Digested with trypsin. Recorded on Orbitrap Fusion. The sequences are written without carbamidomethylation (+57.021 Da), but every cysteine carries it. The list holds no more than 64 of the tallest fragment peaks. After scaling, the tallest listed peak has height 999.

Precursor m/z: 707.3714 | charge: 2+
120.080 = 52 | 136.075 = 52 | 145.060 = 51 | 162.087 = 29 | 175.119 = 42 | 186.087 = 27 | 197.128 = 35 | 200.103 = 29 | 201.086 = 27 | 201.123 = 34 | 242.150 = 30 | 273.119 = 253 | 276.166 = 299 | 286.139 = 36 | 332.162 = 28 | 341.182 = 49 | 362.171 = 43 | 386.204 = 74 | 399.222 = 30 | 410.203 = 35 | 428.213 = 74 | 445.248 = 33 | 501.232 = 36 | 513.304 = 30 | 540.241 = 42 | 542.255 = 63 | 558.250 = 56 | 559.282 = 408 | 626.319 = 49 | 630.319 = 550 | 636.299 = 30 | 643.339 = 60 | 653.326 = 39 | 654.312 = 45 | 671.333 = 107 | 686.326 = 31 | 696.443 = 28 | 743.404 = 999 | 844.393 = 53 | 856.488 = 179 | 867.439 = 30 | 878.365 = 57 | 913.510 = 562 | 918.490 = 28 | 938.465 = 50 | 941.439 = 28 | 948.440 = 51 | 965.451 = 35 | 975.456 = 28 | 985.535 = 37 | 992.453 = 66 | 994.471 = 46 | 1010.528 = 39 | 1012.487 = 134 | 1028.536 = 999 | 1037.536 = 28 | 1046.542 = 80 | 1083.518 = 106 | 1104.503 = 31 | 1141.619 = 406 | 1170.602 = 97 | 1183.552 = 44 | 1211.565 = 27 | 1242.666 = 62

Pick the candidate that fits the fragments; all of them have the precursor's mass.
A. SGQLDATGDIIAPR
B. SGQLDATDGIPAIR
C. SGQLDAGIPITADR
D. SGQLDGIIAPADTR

Best fit: D
Matched b and y ions by option: 8 for A, 8 for B, 8 for C and 15 for D.

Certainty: very high
Explained peaks: 175.119 [y1], 276.166 [y2], 559.282 [y5], 630.319 [y6], 743.404 [y7], 856.488 [y8], 913.510 [y9], 1028.536 [y10], 1141.619 [y11], 145.060 [b2], 273.119 [b3], 386.204 [b4], 501.232 [b5], 558.250 [b6], 671.333 [b7], 542.255 [y5-NH3], 1010.528 [y10-H2O], 540.241 [b6-H2O], 653.326 [b7-H2O], 654.312 [b7-NH3], 643.339 [a7], 186.087 [int. GQ], 242.150 [int. QL], 286.139 [int. LDG], 399.222 [int. LDGI]